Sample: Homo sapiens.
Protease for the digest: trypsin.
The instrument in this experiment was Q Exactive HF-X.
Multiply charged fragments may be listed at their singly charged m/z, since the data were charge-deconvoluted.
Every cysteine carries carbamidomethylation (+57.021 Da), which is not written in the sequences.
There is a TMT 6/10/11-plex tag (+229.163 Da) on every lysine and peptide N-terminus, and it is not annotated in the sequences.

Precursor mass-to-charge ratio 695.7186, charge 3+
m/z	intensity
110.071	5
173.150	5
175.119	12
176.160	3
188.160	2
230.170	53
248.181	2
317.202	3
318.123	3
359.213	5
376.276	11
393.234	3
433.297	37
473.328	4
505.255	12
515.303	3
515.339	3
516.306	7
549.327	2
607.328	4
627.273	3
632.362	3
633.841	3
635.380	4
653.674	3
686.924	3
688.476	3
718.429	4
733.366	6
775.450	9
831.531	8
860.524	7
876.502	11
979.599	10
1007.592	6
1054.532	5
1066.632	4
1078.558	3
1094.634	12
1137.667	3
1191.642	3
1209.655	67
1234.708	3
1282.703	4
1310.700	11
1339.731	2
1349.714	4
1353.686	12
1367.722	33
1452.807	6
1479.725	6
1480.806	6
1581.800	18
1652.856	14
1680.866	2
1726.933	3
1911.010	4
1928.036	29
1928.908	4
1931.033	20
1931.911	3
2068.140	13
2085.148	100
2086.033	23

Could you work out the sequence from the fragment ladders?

Neutral precursor mass: 2084.134 Da, from m/z 695.7186 at charge 3+.

y series, C-terminal residue first, counted from water plus a proton (19.018):
y1 376.276: +357.258 = K(+229.16)
y2 433.297: +57.021 = G
y ion 718.429: +285.132 = possibly E + R, or V + W (order not shown)
y ion 775.450: +57.021 = G
y ion 876.502: +101.052 = T
y ion 1078.558: +202.056 = possibly D + S (order not shown)
y ion 1726.933: +648.375 = an unassigned stretch
From the final y ion to the whole peptide (MH+): 358.21 = E with the terminal +229.16

With a proton (1.007) as the starting point, the b ladder from the N-terminus reads:
b1 359.213: +358.206 = E with the terminal +229.16
b ion 860.524: +501.311 = an unassigned stretch
b ion 1007.592: +147.068 = F
b ion 1094.634: +87.042 = S
b ion 1209.655: +115.021 = D
b ion 1310.700: +101.045 = T
b ion 1367.722: +57.022 = G
b ion 1480.806: +113.084 = L/I
b ion 1652.856: +172.050 = possibly D + G (order not shown)
Final b -> MH+ less water: 414.27 = possibly G + K(+229.16) (order not shown)

So far the sequence reads E[501.311]FSDTGL[172.050]GK, with masses in place of the unread parts. Each L may be isoleucine.

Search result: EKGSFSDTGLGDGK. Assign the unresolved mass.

K(+229.16)GS weighs 501.311, for the gap of 501.311.
GD weighs 172.048, for the gap of 172.050.
Total: 2084.136 Da calculated, 2084.134 Da from the precursor.

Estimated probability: 0.99
Explained peaks:
230.170 → intact tag
359.213 → b1
376.276 → y1
433.297 → y2
688.476 → a2
718.429 → y5
775.450 → y6
860.524 → b4
876.502 → y7
979.599 → a5
1007.592 → b5
1066.632 → a6
1078.558 → y9
1094.634 → b6
1191.642 → b7-H2O
1209.655 → b7
1282.703 → a8
1310.700 → b8
1339.731 → a9
1349.714 → b9-H2O
1367.722 → b9
1452.807 → a10
1480.806 → b10
1652.856 → b12
1726.933 → y13
2085.148 → p